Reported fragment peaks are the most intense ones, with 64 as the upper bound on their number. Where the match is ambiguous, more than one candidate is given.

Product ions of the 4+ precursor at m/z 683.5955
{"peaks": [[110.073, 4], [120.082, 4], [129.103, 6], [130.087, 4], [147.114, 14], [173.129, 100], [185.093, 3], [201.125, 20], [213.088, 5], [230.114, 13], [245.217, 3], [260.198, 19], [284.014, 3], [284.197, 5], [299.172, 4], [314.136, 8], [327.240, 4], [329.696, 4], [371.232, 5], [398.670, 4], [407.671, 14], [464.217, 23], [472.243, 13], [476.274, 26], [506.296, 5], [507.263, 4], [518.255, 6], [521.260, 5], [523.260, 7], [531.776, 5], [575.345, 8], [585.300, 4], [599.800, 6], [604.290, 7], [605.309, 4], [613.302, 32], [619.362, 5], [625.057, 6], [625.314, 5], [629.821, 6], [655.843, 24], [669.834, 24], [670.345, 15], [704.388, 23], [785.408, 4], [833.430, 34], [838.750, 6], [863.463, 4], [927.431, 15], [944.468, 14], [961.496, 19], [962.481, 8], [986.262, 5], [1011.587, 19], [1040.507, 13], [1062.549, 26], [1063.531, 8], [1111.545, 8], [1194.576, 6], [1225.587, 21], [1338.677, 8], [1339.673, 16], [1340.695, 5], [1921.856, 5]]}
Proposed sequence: SIPDTYAEHLIAGGLMTQEEVSEIK - highly likely, 90%
Modified residues: none; Share of listed intensity explained: 50%; Protein match: 2-oxoadipate dehydrogenase complex component E1 (DHTKD1, Q96HY7); Residues: 457-481; Observed mass: 2730.353 Da; Residues the ladder does not order: S1-I2, P3-M16, S22-E23
Fragment matches: y1 = 147.11 | y2 = 260.20 | y4 = 476.27 | y5 = 575.35 | y6 = 704.39 | y7 = 833.43 | y8 = 961.50 | y9 = 1062.55 | y9++ = 531.78 | b2 = 201.13 | y1-H2O = 129.10 | y1-NH3 = 130.09 | y3-H2O = 371.23 | y8-NH3 = 944.47 | y8-H2O++ = 472.24 | y9-NH3++ = 523.26 | a2 = 173.13 | int. PD-CO = 185.09 | int. PD = 213.09 | int. TQ = 230.11 | int. IAGG = 299.17 | int. PDT = 314.14 | imm H = 110.07

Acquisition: The sample originates from Homo sapiens. Protease used: trypsin. Fragmentation used: HCD.